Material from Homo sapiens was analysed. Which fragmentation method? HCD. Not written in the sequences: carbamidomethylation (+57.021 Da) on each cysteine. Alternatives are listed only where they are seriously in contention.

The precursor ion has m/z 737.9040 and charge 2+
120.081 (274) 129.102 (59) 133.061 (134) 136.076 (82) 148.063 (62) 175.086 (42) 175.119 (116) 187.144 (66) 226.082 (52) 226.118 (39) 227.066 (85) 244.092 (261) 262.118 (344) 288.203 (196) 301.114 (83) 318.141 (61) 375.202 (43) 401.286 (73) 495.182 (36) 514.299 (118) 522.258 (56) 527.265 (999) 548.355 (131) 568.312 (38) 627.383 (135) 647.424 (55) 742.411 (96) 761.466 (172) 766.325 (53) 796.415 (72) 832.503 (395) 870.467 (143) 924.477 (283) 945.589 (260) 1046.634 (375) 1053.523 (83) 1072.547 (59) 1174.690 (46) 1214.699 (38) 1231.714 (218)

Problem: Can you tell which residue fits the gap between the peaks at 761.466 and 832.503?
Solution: Measured gap 71.037 versus residue mass 71.037: a match to alanine (A).

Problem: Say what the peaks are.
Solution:
y1+ +R	175.12
y2+ +L	288.20
y3+ +I	401.29
y4+ +F	548.36
y5+ +V	647.42
y6+ +N	761.47
y7+ +A	832.50
y8+ +L	945.59
y9+ +T	1046.63
y10+ +Q	1174.69
y11+ +G	1231.71
b2+ +DQ	244.09
b3+ +G	301.11
y11-NH3+	1214.70
b2-H2O+	226.08
b2-NH3+	227.07
imm(F)	120.08

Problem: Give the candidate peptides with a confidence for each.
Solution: {"DQGQTLANVFILR": "confident, 99%"}

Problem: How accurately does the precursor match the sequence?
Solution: m/z calculated: 737.9043. Resulting error: -0.4 ppm.